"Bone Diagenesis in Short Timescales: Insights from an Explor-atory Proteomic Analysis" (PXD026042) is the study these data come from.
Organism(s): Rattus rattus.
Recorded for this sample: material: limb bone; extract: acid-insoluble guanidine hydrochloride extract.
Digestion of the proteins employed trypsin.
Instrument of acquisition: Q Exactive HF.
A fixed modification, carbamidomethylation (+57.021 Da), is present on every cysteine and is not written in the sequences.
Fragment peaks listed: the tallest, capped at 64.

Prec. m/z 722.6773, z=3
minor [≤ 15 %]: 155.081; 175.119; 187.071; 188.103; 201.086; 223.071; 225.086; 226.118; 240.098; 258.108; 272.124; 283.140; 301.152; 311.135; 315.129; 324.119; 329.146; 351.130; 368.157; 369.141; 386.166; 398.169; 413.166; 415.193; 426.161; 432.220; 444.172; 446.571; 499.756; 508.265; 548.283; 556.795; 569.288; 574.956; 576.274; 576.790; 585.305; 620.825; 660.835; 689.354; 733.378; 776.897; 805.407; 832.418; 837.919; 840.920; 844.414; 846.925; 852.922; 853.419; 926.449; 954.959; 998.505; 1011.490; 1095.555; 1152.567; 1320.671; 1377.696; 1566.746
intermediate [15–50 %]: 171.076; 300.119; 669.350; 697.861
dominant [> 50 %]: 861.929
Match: GSP[Oxidation]GEP[Oxidation]GSAGPAGPP[Oxidation]GLRGSP[Oxidation]GSR
Confidence: 75%
Competing matches: none
Observed mass: 2165.010 Da
Peak labels: 155.081 is internal-GP; 171.076 is internal-P[Oxidation]G; 175.119 is y1; 187.071 is internal-GE; 201.086 is internal-SP[Oxidation]; 226.118 is internal-AGP; 240.098 is b3-H2O; 258.108 is b3; 283.140 is internal-GPAG; 300.119 is internal-P[Oxidation]GE; 315.129 is b4; 329.146 is internal-P[Oxidation]GSA; 386.166 is internal-P[Oxidation]GSAG; 413.166 is internal-P[Oxidation]GEP[Oxidation]; 415.193 is y4-NH3; 426.161 is b5-H2O; 432.220 is y4; 444.172 is b5; 499.756 is y10-NH3 2+; 508.265 is y10 2+; 548.283 is y11-NH3 2+; 556.795 is y11 2+; 576.274 is y6; 576.790 is y12-NH3 2+; 585.305 is y12 2+; 620.825 is y13 2+; 660.835 is y14-NH3 2+; 669.350 is y14 2+; 689.354 is y15-NH3 2+; 697.861 is y15 2+; 733.378 is y16 2+; 776.897 is y17 2+; 805.407 is y18 2+; 852.922 is y19-H2O 2+; 853.419 is y19-NH3 2+; 861.929 is y19 2+; 926.449 is y20 2+; 954.959 is y21 2+; 998.505 is y10-NH3; 1011.490 is y22 2+; 1095.555 is y11-NH3; 1152.567 is y12-NH3; 1320.671 is y14-NH3; 1377.696 is y15-NH3